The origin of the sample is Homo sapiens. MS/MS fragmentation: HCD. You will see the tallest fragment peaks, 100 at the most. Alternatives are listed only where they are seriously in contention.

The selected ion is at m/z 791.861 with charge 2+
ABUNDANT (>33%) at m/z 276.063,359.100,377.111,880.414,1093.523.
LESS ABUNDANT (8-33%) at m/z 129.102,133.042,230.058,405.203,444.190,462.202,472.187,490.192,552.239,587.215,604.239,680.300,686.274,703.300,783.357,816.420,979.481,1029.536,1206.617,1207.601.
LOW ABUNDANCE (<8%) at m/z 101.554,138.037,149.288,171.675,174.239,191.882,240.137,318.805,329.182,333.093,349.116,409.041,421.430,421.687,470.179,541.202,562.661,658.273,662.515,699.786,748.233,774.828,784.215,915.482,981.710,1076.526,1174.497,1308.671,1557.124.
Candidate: C[+57.0215]DTLNVSLQM[+15.9949]GSNK
Assignment confidence: high
Calculated mass: 1581.7127 Da
Matched intensity: 76%
Backbone bonds with an ion: 8 of 13
Source protein: Calponin-1 (CNN1, P51911)
Protein's organism: Homo sapiens
Neutral mass: 1581.707 Da
Residues whose order the peaks leave open: C1-D2, S7-L8, G11-K14
Annotated peaks: {"129.10": "y_1-H2O", "133.04": "a_1", "276.06": "b_2", "329.18": "int TLN", "349.12": "a_3", "359.10": "b_3-H2O", "377.11": "b_3", "405.20": "y_4", "462.20": "a_4", "472.19": "b_4-H2O", "490.19": "b_4", "552.24": "y_5", "587.22": "b_5-NH3", "604.24": "b_5", "680.30": "y_6", "686.27": "b_6-NH3", "703.30": "b_6", "816.42": "y_8-CH4SO", "880.41": "y_8", "915.48": "y_9-CH4SO", "979.48": "y_9", "1093.52": "y_10", "1206.62": "y_11"}